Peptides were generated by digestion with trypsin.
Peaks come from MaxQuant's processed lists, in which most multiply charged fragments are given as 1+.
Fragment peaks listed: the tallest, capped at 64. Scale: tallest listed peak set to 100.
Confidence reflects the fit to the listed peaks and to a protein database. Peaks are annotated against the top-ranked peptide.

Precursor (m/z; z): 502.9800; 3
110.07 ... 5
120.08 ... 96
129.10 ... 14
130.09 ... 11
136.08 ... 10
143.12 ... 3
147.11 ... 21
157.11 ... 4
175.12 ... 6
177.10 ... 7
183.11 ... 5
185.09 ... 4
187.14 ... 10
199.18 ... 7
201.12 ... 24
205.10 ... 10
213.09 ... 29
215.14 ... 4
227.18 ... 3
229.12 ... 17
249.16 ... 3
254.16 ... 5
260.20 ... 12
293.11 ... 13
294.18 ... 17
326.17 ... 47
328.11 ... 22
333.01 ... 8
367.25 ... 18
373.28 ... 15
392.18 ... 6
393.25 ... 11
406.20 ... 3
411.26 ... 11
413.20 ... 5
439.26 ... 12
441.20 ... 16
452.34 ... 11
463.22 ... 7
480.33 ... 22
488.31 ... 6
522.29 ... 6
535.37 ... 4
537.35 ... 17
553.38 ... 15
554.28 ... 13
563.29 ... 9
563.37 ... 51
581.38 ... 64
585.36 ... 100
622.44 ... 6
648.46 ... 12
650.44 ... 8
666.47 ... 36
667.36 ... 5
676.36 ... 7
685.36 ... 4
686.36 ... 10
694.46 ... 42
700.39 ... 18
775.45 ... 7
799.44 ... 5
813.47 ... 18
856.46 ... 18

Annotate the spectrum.
129.10 (y1-H2O) | 130.09 (y1-NH3) | 147.11 (y1) | 175.12 (b3-H2O++) | 185.09 (internal DP-CO) | 187.14 (y3++) | 199.18 (internal LL-CO) | 201.12 (internal LD-CO) | 213.09 (internal DP) | 215.14 (internal LT) | 227.18 (internal LL) | 229.12 (internal LD) | 254.16 (b2) | 260.20 (y2) | 326.17 (internal LDP) | 328.11 (internal DPD) | 367.25 (b3) | 373.28 (y3) | 439.26 (internal ILDP) | 441.20 (internal LDPD) | 452.34 (a4) | 480.33 (b4) | 488.31 (y4) | 553.38 (a5) | 563.37 (b5-H2O) | 581.38 (b5) | 585.36 (y5) | 666.47 (a6) | 694.46 (b6) | 700.39 (y6) | 813.47 (y7)

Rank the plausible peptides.
  RPLLTILDPDLIK: 0.99

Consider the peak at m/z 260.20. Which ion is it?
The m/z 260.20 peak is y2, meaning the last 2 residues (IK), charge 1+.

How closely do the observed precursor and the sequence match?
The deviation from the calculated m/z of 502.9800 is 0.0 ppm.